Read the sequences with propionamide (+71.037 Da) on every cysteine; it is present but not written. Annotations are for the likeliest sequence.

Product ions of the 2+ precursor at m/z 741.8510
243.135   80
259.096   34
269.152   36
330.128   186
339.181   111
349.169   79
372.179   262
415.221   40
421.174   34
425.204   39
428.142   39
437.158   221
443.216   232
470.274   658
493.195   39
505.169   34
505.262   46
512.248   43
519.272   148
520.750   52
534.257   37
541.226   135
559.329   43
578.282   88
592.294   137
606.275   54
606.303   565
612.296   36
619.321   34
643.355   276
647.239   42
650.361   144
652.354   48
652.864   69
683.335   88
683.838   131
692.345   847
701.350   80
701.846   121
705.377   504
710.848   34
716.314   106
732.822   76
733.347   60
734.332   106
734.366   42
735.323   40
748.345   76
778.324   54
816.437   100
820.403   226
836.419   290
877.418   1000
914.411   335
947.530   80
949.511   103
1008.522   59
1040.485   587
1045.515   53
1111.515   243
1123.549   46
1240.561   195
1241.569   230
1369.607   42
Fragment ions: 243.135 b2, 330.128 EEA internal, 349.169 y2, 372.179 b3, 415.221 a4, 421.174 EAYG internal, 425.204 b4-H2O, 443.216 b4, 493.195 EEAY internal, 519.272 y4, 520.750 y9^2, 578.282 a5, 606.275 b5, 606.303 y5, 705.377 y6, 733.347 prec-NH3^2, 778.324 b7, 820.403 y7, 877.418 y8, 1040.485 y9, 1111.515 y10, 1240.561 y11, 1241.569 y11+i, 1369.607 y12
Candidate: IEEAYGDVSGLCR 0.99
Monoisotopic mass: 1481.6820 Da
Error: +3.6 ppm
Explained intensity: 50%
Backbone bonds with an ion: 10 of 12
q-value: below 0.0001
Protein: Plasma membrane calcium-transporting ATPase 3 (ATP2B3, Q16720)
Measured neutral mass: 1481.687 Da
Order taken from the database: G10-L11, C12-R13

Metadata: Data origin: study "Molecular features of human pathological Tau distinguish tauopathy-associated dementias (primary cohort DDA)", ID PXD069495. Sample: Homo sapiens. Proteins were cut into peptides with trypsin. The mass spectrometer was timsTOF Pro.